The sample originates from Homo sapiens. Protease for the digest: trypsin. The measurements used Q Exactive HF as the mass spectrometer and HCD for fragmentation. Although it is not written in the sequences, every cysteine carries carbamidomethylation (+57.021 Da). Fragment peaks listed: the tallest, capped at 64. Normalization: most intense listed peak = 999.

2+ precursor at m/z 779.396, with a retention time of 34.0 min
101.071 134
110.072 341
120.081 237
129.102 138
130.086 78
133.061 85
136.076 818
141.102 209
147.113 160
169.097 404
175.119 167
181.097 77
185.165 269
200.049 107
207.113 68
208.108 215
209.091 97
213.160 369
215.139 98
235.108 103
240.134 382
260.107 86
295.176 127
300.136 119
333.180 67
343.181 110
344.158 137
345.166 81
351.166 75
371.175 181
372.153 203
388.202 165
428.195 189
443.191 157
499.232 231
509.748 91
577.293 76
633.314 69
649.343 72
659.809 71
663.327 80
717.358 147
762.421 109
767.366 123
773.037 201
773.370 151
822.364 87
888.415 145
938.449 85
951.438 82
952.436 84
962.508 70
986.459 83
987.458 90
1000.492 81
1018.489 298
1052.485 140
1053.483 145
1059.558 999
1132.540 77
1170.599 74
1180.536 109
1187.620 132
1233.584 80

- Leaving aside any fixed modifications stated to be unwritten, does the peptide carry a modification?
  No, none to report.

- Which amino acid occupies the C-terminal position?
  Arginine, R.

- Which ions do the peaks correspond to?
  imm. Q 101.071
imm. F 120.081
a2 141.102
b2 169.097
y1 175.119
b3 240.134
internal PAM 300.136
a4 343.181
b4 371.175
internal PAMQ 428.195
b5 499.232
y5 649.343
y6 762.421
y8 962.508
y9 1059.558
y10-NH3 1170.599
y10 1187.620

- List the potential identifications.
  APAMQPAEIQFAQR, probability 99%

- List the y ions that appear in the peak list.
  y1, y5, y6, y8, y9 and y10.

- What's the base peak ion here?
  You are looking at y9 at m/z 1059.558, which corresponds to the last 9 residues (PAEIQFAQR), charge 1+.